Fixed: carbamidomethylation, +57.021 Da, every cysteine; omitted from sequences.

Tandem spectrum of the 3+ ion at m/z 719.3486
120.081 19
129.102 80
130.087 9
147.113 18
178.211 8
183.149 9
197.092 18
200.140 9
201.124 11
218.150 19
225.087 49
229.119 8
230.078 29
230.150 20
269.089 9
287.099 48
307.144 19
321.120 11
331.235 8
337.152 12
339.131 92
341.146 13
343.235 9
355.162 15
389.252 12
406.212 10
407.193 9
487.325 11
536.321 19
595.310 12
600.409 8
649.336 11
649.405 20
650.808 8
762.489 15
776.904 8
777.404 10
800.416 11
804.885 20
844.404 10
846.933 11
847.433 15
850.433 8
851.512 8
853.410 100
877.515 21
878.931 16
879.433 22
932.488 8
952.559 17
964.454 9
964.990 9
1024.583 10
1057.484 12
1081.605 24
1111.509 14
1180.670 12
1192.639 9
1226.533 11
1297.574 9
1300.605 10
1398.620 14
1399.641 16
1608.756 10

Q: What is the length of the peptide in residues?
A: A total of 20 residues.

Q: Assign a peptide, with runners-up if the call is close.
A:
  DNGIGM[Oxidation]DEQDLTNHLGVIAK (confidence 99%)

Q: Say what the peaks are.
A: 129.102 [y1-18]; 287.099 [b3]; 230.078 [b2]; 879.433 [y16^2 isotope]; 218.150 [y2]; 147.113 [y1]; 952.559 [y9]; 878.931 [y16^2]; 847.433 [y16-64^2 isotope]; 1180.670 [y11]; 201.124 [y2-17]; 487.325 [y5]; 846.933 [y16-64^2]; 777.404 [y14^2 isotope]; 130.087 [y1-17]; 269.089 [b3-18]; 200.140 [y2-18]; 331.235 [y3]; 851.512 [y8]; 776.904 [y14^2]; 600.409 [y6]

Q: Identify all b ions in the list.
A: b2 and b3.